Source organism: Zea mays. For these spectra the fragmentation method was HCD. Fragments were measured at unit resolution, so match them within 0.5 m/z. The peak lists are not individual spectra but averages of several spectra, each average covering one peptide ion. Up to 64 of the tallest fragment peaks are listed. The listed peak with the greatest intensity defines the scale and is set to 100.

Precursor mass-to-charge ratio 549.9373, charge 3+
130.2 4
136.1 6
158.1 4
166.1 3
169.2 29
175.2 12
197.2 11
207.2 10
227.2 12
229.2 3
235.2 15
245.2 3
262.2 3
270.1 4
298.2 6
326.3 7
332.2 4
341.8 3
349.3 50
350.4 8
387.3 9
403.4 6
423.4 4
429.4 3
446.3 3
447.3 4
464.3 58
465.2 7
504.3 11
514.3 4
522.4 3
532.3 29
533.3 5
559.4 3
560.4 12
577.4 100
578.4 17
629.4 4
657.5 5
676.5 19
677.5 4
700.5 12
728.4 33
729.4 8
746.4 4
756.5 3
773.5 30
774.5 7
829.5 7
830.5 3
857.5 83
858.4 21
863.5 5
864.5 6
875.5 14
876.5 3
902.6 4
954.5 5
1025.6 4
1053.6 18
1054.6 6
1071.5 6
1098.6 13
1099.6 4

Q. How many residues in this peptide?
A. 15 amino acid residues.

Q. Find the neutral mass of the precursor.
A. The expression (m/z − 1.00728) × 3 evaluates to 1646.790 Da.

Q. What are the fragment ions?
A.
175.2 y1+ +R
262.2 y2+ +S
349.3 y3+ +S
464.3 y4+ +D
577.4 y5+ +I
676.5 y6+ +V
773.5 y7+ +P
387.3 y7++
902.6 y8+ +E
1098.6 y10+ +PV
207.2 b4++
746.4 b7+ +HPV
875.5 b8+ +E
1071.5 b10+ +PV
245.2 y2-NH3+
332.2 y3-NH3+
446.3 y4-H2O+
447.3 y4-NH3+
559.4 y5-H2O+
560.4 y5-NH3+
169.2 b2-H2O+
298.2 b3-H2O+
532.3 b5-H2O+
629.4 b6-H2O+
857.5 b8-H2O+
954.5 b9-H2O+
1053.6 b10-H2O+
522.4 a5+
728.4 b14-H2O++ or b7-H2O+
350.4 y3+ 13C
465.2 y4+ 13C
533.3 b5-H2O+ 13C
578.4 y5+ 13C
677.5 y6+ 13C
774.5 y7+ 13C
858.4 b8-H2O+ 13C
876.5 b8+ 13C
1054.6 b10-H2O+ 13C
1099.6 y10+ 13C

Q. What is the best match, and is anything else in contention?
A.
1) EGEPHPVEPVIDSSR, probability 0.99

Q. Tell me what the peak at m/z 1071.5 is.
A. Peak at m/z 1071.5, assigned b10+: the first 10 residues (EGEPHPVEPV), charge 1+.